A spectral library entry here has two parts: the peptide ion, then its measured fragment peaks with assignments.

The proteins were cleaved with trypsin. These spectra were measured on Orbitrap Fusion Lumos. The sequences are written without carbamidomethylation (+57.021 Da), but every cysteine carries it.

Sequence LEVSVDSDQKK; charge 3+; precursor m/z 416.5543
102.055/90 "immonium E"
112.087/67
115.086/69
116.070/123
120.081/160
129.066/42
129.102/131 "y_1-H2O+"
130.086/46 "y_1-NH3+"
147.112/70 "y_1+"
152.034/40
158.092/999
159.113/486
169.061/155
175.119/725
183.113/130
186.087/328
187.107/218
197.127/50
200.139/74
201.123/311
211.107/46
215.084/239
215.138/467 "a_2+"
229.118/55
232.140/99
239.149/59
240.133/81
243.080/91
243.133/228 "b_2+"
244.093/48
257.161/58
275.208/81 "y_2+"
288.203/50
298.139/58
300.173/36
302.133/52 "int(SVD)"
303.166/35 "y_5++"
318.093/39 "int(DSD)"
329.163/51
357.159/148
358.142/42
375.167/124
385.255/48 "y_3-H2O+"
386.237/70 "y_3-NH3+"
399.180/70
400.163/330
403.268/99 "y_3+"
418.206/112
419.205/315
446.151/44 "int(DSDQ)"
518.292/56 "y_4+"
531.288/87
532.289/203
533.292/289
605.326/205 "y_5+"
606.252/127
644.370/39
645.372/117
646.376/340
702.332/99
720.351/787 "y_6+"
819.419/340 "y_7+"
906.451/679 "y_8+"
1005.525/45 "y_9+"
Confidence: confident, 99%

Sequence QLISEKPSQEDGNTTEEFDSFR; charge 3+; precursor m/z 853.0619
101.071/88 "a_1+"
120.080/82 "immonium F"
129.066/76
129.102/543
141.066/62
169.133/92
175.119/221 "y_1+"
185.092/95 "int(PS)"
196.144/387
197.128/372
199.071/92 "int(SE-H2O)"
201.123/57 "int(IS)"
203.102/65 "int(TT)"
214.155/671 "a_2+"
216.097/61 "int(SQ)"
217.082/77 "int(SE)"
224.139/373 "b_2-H2O+"
225.123/79 "b_2-NH3+"
240.134/182
242.149/309 "b_2+"
295.140/78 "int(PSQ-H2O)"
310.213/68
312.156/51
313.151/83 "int(PSQ)"
322.188/75 "y_2+"
337.223/133 "b_3-H2O+"
338.206/129 "b_3-NH3+"
345.178/71 "int(SEK)"
355.234/123 "b_3+"
407.230/78
409.218/816 "y_3+"
425.241/53 "b_4-NH3+"
442.195/78 "int(PSQE)"
524.245/235 "y_4+"
553.298/115 "b_5-H2O+"
557.220/159 "int(PSQED)"
671.314/509 "y_5+"
681.393/130 "b_6-H2O+"
728.283/96
782.341/119 "y_6-H2O+"
800.355/709 "y_6+"
901.391/103
911.378/254 "y_7-H2O+"
929.396/918 "y_7+"
985.432/65 "y_17-NH3++"
1012.434/52 "y_8-H2O+"
1030.445/999 "y_8+"
1072.444/80
1131.494/490 "y_9+"
1159.499/52
1245.541/148 "y_10+"
1285.536/83 "y_11-NH3+"
1302.565/210 "y_11+"
1303.551/207
1417.579/204 "y_12+"
1546.618/63 "y_13+"
1840.740/135 "y_16-H2O+"
1858.757/66 "y_16+"
1859.781/115
1970.820/57
1986.866/148 "y_17+"
2185.917/70 "y_19-NH3+"
2202.931/159 "y_19+"
2316.015/125 "y_20+"
Confidence: confident, 99%

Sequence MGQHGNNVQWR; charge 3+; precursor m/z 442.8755
101.071/60 "immonium Q"
104.046/43
104.053/601 "immonium M"
110.071/359 "immonium H"
129.102/83
136.076/44
158.092/137 "y_1-NH3+"
169.095/42
175.119/452 "y_1+"
178.210/84
195.087/92 "int(HG)"
205.414/51
221.102/64
241.063/69
262.668/64
269.126/47
270.121/54
274.188/64
287.150/66
305.135/54
313.191/81
323.143/120
337.640/52
344.171/94 "y_2-NH3+"
356.153/73
361.197/505 "y_2+"
370.153/73 "b_7++"
383.199/52
387.221/100
387.272/108
397.178/53
400.229/928
406.201/56
419.692/48 "b_8++"
427.265/90
454.214/152
468.692/50
471.245/95 "y_3-H2O+"
472.231/240 "y_3-NH3+"
489.255/999 "y_3+"
524.331/137
560.777/60
563.240/55
566.265/55
569.268/61
581.273/61
588.330/99 "y_4+"
589.781/58 "y_10-NH3++"
598.301/150 "y_10++"
608.243/84
625.258/80 "b_6+"
625.381/187
694.272/70
702.375/53 "y_5+"
722.273/82 "b_7-NH3+"
739.287/363 "b_7+"
813.439/136
856.398/157 "y_7-NH3+"
873.423/295 "y_7+"
874.440/133
883.472/203
993.464/127 "y_8-NH3+"
1007.963/56
1010.493/529 "y_8+"
Confidence: confident, 99%

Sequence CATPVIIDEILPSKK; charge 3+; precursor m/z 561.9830
102.055/44 "immonium E"
129.102/113 "y_1-H2O+"
133.043/97 "a_1+"
141.066/44
147.113/62 "y_1+"
169.133/139 "int(PV-CO)"
197.128/190 "int(PV)"
199.180/49
204.080/232 "a_2+"
216.134/64 "int(SK)"
229.118/92 "int(ID)"
232.075/179 "b_2+"
244.165/80
245.076/109 "int(DE)"
275.207/72 "y_2+"
280.165/69 "int(TPV-H2O)"
298.176/115 "int(TPV)"
310.212/168 "int(PVI)"
313.187/255 "int(PSK)"
315.112/62 "b_3-H2O+"
333.122/348 "b_3+"
342.202/39 "int(IID)"
358.160/126 "int(IDE)"
362.239/71 "y_3+"
386.147/44
411.259/55 "int(TPVI)"
426.271/41 "int(LPSK)"
428.198/47
441.280/76 "y_4-H2O+"
446.237/70
459.292/999 "y_4+"
471.244/70 "int(IIDE)"
482.271/37
501.250/53 "a_5+"
511.229/152 "b_5-H2O+"
529.243/372 "b_5+"
538.323/68 "int(PVIID)"
554.363/48 "y_5-H2O+"
572.376/382 "y_5+"
583.294/62
614.332/52 "a_6+"
624.315/224 "b_6-H2O+"
642.327/385 "b_6+"
667.362/42 "int(PVIIDE)"
685.460/209 "y_6+"
696.381/44
737.402/45 "b_7-H2O+"
755.410/75 "b_7+"
766.405/68
796.493/96 "y_7-H2O+"
814.503/204 "y_7+"
870.442/37 "b_8+"
879.491/63
911.516/48 "y_8-H2O+"
929.529/706 "y_8+"
981.466/61 "b_9-H2O+"
999.479/63 "b_9+"
1042.611/417 "y_9+"
1105.546/65
1122.644/94
1155.697/205 "y_10+"
1254.764/47 "y_11+"
1351.817/168 "y_12+"
1452.861/82 "y_13+"
Confidence: confident, 99%